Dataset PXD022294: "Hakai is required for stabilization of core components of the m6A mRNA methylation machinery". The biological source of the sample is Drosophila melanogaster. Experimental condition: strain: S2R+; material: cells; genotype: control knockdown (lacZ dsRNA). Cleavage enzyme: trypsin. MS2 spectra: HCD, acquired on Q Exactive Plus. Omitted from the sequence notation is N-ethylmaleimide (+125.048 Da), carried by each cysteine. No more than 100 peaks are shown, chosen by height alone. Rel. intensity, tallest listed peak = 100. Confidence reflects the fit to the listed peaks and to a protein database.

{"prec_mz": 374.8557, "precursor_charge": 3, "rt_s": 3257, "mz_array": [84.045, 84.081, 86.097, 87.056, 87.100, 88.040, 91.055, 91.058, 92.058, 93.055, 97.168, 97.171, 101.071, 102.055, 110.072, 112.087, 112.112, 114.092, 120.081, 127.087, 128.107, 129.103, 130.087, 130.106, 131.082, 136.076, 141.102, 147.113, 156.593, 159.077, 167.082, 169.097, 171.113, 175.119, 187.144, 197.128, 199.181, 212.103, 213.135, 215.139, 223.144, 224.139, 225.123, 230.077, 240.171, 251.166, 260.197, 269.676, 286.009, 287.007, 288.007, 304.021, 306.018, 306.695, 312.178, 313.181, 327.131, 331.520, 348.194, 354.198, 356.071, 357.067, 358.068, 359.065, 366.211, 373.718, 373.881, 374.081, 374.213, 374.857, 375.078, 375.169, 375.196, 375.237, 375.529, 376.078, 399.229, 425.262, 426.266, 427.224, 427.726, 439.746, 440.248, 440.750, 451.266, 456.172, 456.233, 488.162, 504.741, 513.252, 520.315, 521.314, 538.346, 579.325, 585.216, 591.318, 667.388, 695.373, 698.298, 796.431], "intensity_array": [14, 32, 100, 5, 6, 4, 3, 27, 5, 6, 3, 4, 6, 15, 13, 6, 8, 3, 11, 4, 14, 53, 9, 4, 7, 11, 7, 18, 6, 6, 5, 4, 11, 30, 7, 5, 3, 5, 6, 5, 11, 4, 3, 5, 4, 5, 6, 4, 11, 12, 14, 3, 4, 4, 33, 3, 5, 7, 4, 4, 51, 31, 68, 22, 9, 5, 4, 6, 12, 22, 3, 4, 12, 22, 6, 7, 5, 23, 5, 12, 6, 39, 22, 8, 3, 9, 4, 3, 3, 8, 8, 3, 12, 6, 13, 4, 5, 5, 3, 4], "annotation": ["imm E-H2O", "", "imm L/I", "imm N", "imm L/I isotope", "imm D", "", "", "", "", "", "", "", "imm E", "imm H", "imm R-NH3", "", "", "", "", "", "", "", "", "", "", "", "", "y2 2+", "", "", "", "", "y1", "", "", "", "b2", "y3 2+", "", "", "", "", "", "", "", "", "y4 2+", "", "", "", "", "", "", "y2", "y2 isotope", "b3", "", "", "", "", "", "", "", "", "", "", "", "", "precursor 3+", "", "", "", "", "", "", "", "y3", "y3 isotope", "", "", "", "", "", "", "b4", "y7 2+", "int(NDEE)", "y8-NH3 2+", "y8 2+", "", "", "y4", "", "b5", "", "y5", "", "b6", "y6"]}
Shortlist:
1. PNDEELIHR, 0.99
PTMs: none; Calculated mass: 1121.5465 Da; Intensity explained: 33%; Bond coverage: 8 of 8; Peptide ends: one end was not made by the enzyme